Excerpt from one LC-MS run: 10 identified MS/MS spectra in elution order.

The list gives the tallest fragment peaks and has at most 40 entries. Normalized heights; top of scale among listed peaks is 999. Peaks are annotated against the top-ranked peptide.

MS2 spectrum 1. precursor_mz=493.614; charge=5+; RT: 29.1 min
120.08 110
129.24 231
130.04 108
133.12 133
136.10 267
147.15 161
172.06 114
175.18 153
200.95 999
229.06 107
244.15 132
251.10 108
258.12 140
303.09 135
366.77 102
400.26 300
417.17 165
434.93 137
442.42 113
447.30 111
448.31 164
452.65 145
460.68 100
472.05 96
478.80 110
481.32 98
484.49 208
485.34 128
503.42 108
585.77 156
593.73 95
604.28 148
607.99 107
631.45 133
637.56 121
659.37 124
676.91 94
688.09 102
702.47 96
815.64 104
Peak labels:
  175.18 y1 +R
  303.09 y2 +K
  400.26 y3 +P
  229.06 b2 +DI
  200.95 a2 or y3^2
  136.10 imm. Y
Sequence: DIC[Carbamidomethyl]PSAM[Oxidation]GYHNQGHDSYDPKR
Certainty: probable, 90%
Elemental formula: C102H150N32O36S2; Order taken from the database: D1-I2, C3-D18

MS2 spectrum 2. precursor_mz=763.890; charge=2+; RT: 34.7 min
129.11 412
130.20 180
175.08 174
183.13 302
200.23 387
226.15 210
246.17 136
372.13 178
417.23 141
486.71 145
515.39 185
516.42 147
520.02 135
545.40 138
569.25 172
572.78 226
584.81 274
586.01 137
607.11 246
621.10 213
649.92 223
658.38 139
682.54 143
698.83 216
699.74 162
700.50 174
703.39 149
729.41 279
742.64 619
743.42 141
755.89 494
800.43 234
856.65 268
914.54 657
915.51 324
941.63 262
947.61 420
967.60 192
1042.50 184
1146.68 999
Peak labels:
  175.08 y1 +R
  914.54 y9
  1042.50 y10 +K
  607.11 y12^2 +GL
  372.13 b3 +WQG
  800.43 y8-17
  915.51 y9 M+1
Sequence: WQGLKPDGQGVADR
Certainty: probable, 90%
Elemental formula: C66H103N21O21; Order taken from the database: W1-Q2, P6-D13

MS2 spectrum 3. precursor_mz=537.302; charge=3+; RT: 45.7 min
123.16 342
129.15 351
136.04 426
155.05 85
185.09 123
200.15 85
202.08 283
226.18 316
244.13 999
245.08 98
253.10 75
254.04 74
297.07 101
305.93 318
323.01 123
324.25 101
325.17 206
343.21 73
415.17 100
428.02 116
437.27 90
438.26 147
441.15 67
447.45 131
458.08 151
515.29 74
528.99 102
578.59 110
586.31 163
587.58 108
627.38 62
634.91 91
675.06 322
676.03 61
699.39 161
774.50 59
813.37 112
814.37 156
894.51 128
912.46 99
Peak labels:
  244.13 y2 +PK
  586.31 y6
  699.39 y7 +L
  814.37 y8 +D
  528.99 y10^2 +NK
  578.59 y11^2 +V
  634.91 y12^2 +L
  200.15 b2 +QA
  136.04 b3^2 +A
  129.15 y1-18
  226.18 y2-18
  253.10 b3-18
  325.17 b4-17
  437.27 b5-18
  438.26 b5-17
  675.06 b14-18^2
  447.45 b9-18^2 or y13^3
Sequence: QAAALVNKDLGGLDPK
Certainty: confident, 99%
Elemental formula: C70H120N20O23; Order taken from the database: Q1-A2, N7-K8, G11-D14, P15-K16

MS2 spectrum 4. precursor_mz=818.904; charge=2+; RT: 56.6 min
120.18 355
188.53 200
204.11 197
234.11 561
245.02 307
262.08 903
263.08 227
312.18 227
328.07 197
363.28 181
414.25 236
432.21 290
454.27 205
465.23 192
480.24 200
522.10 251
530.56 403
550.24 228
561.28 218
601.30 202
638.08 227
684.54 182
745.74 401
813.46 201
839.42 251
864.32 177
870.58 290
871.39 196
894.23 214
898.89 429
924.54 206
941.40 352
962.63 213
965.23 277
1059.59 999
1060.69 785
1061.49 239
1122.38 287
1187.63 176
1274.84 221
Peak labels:
  204.11 y2 +GK
  962.63 y9
  1059.59 y10 +P
  530.56 y10^2
  1187.63 y12 +GA
  1274.84 y13 +S
  638.08 y13^2
  262.08 b2 +NF
  363.28 b3 +T
  245.02 b2-17
  432.21 b4-18
  561.28 b6-17
  234.11 a2
  550.24 a6
  120.18 imm. F
  1060.69 y10 M+1
Sequence: NFTSGAPLTNEMVAGK
Certainty: probable, 90%
Elemental formula: C70H113N19O24S; Order taken from the database: N1-F2, G5-A6, L8-A14, G15-K16

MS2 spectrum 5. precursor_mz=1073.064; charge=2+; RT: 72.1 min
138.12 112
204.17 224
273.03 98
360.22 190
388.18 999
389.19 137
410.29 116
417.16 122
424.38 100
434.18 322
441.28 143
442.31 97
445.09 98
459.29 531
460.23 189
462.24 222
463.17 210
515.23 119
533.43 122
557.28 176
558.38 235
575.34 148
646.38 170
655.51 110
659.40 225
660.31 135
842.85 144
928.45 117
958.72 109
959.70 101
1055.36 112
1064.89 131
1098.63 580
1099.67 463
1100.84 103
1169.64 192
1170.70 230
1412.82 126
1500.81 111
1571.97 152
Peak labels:
  204.17 y2 +GK
  388.18 y4 +PS
  459.29 y5 +A
  558.38 y6 +V
  659.40 y7 +T
  1098.63 y12
  1169.64 y13 +A
  1412.82 y16 +GSV
  462.24 b5
  575.34 b6 +I
  646.38 b7 +A
  441.28 y5-18
  557.28 b6-18
  434.18 a5
  1064.89 parent-17^2
  389.19 y4 M+1
  460.23 y5 M+1
  1099.67 y12 M+1
Sequence: GFSGLIASGSVAPGDAVTVAPSGK
Certainty: probable, 90%
Elemental formula: C94H153N25O32; Order taken from the database: G1-L5, G9-V11, P13-V17, P21-S22, G23-K24

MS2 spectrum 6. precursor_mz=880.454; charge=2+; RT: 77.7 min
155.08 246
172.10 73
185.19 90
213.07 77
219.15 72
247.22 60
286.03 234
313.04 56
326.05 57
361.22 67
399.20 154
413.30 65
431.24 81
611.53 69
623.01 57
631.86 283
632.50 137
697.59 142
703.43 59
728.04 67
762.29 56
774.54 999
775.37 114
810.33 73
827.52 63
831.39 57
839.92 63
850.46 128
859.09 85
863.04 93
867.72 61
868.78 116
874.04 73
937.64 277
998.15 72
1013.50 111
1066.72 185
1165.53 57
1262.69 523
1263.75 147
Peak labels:
  361.22 y3 +GER
  703.43 y6 +TQI
  850.46 y7 +F
  937.64 y8 +S
  1066.72 y9 +E
  1165.53 y10 +V
  1262.69 y11 +P
  631.86 y11^2
  697.59 y12^2 +M
  774.54 y14^2 +PG
  213.07 b2 +LV
  623.01 y11-18^2
  185.19 a2
  1263.75 y11 M+1
Sequence: LVPGMPVESFTQIGER
Certainty: confident, 99%
Elemental formula: C78H126N20O24S; Order taken from the database: L1-V2, P3-G4, T11-I13, G14-R16

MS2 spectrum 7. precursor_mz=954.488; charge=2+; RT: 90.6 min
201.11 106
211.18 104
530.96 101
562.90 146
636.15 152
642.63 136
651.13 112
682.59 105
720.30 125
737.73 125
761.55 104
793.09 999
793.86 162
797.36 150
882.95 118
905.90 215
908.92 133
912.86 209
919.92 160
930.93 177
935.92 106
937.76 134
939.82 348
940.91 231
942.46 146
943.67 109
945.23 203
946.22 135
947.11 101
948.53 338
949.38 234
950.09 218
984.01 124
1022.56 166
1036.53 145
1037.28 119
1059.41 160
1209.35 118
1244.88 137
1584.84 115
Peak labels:
  530.96 y9^2
  1584.84 y14
  793.09 y14^2
  211.18 b2 +LP
Sequence: LPLPPGC[Carbamidomethyl]LPTLWGSDER
Certainty: probable, 90%
Elemental formula: C86H134N22O25S; Order taken from the database: L1-P2, P4-L8, P9-R17

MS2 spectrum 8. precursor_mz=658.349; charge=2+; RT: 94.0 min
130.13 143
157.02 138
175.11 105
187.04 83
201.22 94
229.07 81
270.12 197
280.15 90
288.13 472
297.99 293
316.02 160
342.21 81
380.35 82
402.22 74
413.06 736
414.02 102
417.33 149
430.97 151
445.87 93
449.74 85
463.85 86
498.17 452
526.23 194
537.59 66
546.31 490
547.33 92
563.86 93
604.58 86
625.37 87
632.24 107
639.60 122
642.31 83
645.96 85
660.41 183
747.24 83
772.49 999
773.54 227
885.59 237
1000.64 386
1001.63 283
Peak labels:
  175.11 y1 +R
  417.33 y3 +EL
  546.31 y4 +E
  772.49 y6 +LI
  885.59 y7 +I
  1000.64 y8 +D
  316.02 b2 +EW
  430.97 b3 +D
  157.02 y1-18
  270.12 y2-18
  642.31 y5-17
  297.99 b2-18
  413.06 b3-18
  526.23 b4-18
  288.13 y2 or a2
  414.02 b3-18 M+1
  547.33 y4 M+1
  773.54 y6 M+1
  1001.63 y8 M+1
Sequence: EWDILIEELR
Certainty: confident, 99%
Elemental formula: C60H94N14O19; Order taken from the database: E1-W2, E8-L9

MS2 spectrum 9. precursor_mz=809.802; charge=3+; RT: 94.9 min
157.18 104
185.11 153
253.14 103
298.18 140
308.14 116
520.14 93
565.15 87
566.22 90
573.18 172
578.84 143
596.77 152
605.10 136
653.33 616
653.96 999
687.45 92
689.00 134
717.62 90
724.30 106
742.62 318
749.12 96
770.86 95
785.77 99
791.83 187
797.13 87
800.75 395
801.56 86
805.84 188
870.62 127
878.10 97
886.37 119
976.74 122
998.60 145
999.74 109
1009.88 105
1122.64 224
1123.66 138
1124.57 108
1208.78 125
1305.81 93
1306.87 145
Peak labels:
  742.62 y7
  870.62 y8 +Q
  998.60 y10 +GA
  1208.78 y12 +PI
  605.10 y12^2
  1305.81 y13 +P
  653.33 y13^2
  185.11 b2 +LA
  298.18 b3 +L
  1122.64 b11
  976.74 b20-18^2
  157.18 a2
  999.74 y10 M+1
  1123.66 b11 M+1
Sequence: LALIGEAAHVFPPIGAQGLNLGLR
Certainty: probable, 90%
Elemental formula: C112H183N31O29; Order taken from the database: L1-A2, I4-F11, P13-I14, G15-A16, G18-R24

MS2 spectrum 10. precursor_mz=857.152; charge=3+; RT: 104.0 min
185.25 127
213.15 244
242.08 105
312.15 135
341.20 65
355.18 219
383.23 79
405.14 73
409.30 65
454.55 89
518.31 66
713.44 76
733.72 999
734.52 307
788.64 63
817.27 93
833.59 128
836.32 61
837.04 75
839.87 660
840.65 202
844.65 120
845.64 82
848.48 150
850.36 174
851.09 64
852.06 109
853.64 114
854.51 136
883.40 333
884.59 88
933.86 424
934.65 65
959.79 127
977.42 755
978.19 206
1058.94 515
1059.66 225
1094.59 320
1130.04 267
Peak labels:
  733.72 y14^2
  839.87 y16^2 +PD
  883.40 y17^2 +S
  933.86 y18^2 +T
  977.42 y19^2 +S
  1058.94 y20^2 +Y
  1130.04 y22^2 +AA
  213.15 b2 +VL
  312.15 b3 +V
  383.23 b4 +A
  454.55 b5 +A
  185.25 a2
  355.18 a4
Sequence: VLVAAYSTSPDPLLIAAEIAAATRR
Certainty: probable, 90%
Elemental formula: C115H193N31O35; Order taken from the database: V1-L2, P10-D11, P12-R25

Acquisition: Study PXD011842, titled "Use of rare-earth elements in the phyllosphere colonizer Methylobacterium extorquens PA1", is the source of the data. The sample was sourced from Methylorubrum extorquens PA1. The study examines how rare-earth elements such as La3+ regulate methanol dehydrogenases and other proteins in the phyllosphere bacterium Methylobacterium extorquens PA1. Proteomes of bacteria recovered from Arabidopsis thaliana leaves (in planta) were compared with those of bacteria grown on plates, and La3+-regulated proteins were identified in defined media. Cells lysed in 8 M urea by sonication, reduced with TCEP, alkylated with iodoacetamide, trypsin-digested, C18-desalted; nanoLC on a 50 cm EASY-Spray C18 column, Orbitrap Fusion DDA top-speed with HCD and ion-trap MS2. The digesting enzyme was trypsin. The measurements used Orbitrap Fusion as the mass spectrometer and HCD for fragmentation. Fragment tolerance: 0.5 m/z.